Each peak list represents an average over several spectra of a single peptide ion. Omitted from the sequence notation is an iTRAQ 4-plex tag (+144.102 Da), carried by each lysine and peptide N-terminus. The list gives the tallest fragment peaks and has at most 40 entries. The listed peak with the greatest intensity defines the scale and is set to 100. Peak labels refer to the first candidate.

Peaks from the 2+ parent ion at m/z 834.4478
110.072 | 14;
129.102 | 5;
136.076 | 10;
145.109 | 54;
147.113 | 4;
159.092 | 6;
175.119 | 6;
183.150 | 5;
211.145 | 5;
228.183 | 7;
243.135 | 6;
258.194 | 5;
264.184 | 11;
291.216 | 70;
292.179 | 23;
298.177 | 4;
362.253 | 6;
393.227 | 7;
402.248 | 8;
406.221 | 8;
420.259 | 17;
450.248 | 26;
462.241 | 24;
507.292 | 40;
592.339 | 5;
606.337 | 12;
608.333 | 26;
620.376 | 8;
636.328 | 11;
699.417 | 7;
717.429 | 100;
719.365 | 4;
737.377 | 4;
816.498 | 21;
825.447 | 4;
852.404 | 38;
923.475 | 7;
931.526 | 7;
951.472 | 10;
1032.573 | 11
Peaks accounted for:
y1 291.216
y2 420.259
y3 507.292
y4 620.376
y5 717.429
y6 816.498
y7 931.526
y8 1032.573
b1 292.179
b2 393.227
b3 450.248
b4 636.328
b5 737.377
b6 852.404
b7 951.472
y2-H2O 402.248
y5-H2O 699.417
b5-H2O 719.365
a1 264.184
a4 608.333
a7 923.475
precursor-H2O++ 825.447
internal-PL-CO 183.150
internal-PL 211.145
internal-PLS 298.177
imm W 159.092
cleaved tag 145.109
Assignment: FTGWTDVPLSEK
Probability: 99%
Modified residues: only the fixed ones; Elemental formula: C72[13C]6H118N16[15N]2O22

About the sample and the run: The material is from Plasmodium falciparum. Fragmentation was done with HCD.